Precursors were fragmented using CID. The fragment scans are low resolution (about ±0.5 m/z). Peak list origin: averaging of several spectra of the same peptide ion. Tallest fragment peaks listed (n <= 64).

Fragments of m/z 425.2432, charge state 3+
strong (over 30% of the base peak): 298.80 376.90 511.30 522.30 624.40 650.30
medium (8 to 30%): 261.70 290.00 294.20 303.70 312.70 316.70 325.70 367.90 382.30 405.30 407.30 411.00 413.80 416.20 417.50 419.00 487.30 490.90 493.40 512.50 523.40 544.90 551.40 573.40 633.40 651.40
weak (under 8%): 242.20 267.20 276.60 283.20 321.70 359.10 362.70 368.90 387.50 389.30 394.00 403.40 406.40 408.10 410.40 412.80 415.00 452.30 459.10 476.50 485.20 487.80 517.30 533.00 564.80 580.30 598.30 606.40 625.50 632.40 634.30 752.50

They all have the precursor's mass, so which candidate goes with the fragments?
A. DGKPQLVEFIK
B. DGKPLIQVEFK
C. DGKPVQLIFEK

Answer: B
Match counts for b and y ions: 5 for A, 16 for B and 8 for C.

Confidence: very strong
Interpreted peaks: y2 at 294.20, y4 at 522.30, y4^2+ at 261.70, y5 at 650.30, y5^2+ at 325.70, y6^2+ at 382.30, y8^2+ at 487.30, y9^2+ at 551.40, b5 at 511.30, b6 at 624.40, b6^2+ at 312.70, b7 at 752.50, b7^2+ at 376.90, b9^2+ at 490.90, b3-H2O at 283.20, b6-H2O at 606.40, b6-H2O^2+ at 303.70, b8-H2O^2+ at 417.50, b7-H2O^2+ or y9^3+ at 367.90, y4 13C at 523.40, b6 13C at 625.50, y5 13C at 651.40